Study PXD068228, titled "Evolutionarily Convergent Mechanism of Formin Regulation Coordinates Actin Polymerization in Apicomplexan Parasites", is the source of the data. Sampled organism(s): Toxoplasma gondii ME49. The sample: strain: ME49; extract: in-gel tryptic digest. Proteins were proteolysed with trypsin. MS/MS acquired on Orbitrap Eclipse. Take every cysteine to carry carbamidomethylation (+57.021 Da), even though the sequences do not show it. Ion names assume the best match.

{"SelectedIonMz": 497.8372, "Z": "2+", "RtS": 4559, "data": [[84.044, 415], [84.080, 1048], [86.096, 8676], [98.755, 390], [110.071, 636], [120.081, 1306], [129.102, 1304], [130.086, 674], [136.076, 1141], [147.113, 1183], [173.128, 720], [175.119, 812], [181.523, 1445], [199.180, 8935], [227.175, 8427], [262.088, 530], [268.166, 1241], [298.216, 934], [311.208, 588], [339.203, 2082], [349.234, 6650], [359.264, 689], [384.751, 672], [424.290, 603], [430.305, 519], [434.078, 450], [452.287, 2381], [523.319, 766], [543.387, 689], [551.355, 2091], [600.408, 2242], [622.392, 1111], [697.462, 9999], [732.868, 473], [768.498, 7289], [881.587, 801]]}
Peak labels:
  147.11 y1 +K
  359.26 y3 +LV
  430.31 y4 +A
  543.39 y5 +L
  600.41 y6 +G
  697.46 y7 +P
  349.23 y7 2+
  768.50 y8 +A
  384.75 y8 2+
  881.59 y9 +L
  227.18 b2 +LL
  298.22 b3 +A
  452.29 b5 +PG
  129.10 y1-H2O
  130.09 y1-NH3
  199.18 a2
  424.29 a5
  268.17 int PGL
  339.20 int LAPG
  551.36 int PGLALV
  84.08 K-NH3 immonium
  86.10 L/I immonium
Interpretation: LLAPGLALVK
Conf.: secure, 99%
Monoisotopic mass: 993.6587 Da | Backbone bonds with an ion: 8 of 9 | Protein match: TPPC8 first Ig-like domain-containing protein (TGME49_214610, S8GDL9) | Location: 2756-2765 | Protein's organism: Toxoplasma gondii | Neutral mass: 993.660 Da | Order taken from the database: L8-V9